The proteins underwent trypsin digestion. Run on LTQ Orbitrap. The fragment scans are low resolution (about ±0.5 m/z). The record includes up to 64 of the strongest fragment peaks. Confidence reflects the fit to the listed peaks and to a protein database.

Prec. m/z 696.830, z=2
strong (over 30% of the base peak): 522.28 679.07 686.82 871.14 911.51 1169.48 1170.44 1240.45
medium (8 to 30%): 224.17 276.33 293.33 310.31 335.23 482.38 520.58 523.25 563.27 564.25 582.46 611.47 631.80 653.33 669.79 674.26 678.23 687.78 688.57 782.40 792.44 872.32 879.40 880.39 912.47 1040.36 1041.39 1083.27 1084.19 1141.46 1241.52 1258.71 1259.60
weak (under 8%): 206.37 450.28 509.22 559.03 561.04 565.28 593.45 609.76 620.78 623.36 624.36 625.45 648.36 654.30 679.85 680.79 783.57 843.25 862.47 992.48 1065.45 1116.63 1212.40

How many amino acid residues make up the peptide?
11 residues long.

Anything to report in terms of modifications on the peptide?
Yes, the peptide has a heavy SILAC label on R2 and a heavy SILAC label on K11.

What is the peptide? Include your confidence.
FR[Label:13C(6)]PDMEEEEAK[Label:13C(6)]
Confidence: very high, 99%

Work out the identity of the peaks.
b9 (1169.48); b10 (1240.45); b9+i (1170.44); y7 (871.14); b4 (522.28); b7 (911.51); y9 (1083.27); b2 (310.31); b8 (1040.36); b6 (782.40); y5 (611.47); y9+i (1084.19); b10+i (1241.52); b2-NH3 (293.33); b5 (653.33); b7+i (912.47); y4 (482.38); a9 (1141.46); b8+i (1041.39); y2 (224.17); b4+i (523.25); y7+i (872.32); y3-H2O (335.23); b5+i (654.30); y5-H2O (593.45); b6+i (783.57); b10^2 (620.78); y9-H2O (1065.45); y10^2 (623.36); y2-H2O (206.37)

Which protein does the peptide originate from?
Proteasome subunit beta type-7 (Psmb7, P70195), residues 185 to 195.

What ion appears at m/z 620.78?
Peak m/z 620.78 -> b10^2: the first 10 residues (FRPDMEEEEA), charge 2+.

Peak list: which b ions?
b2, b4, b5, b6, b7, b8, b9 and b10.

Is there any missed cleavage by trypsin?
Missed sites: 0.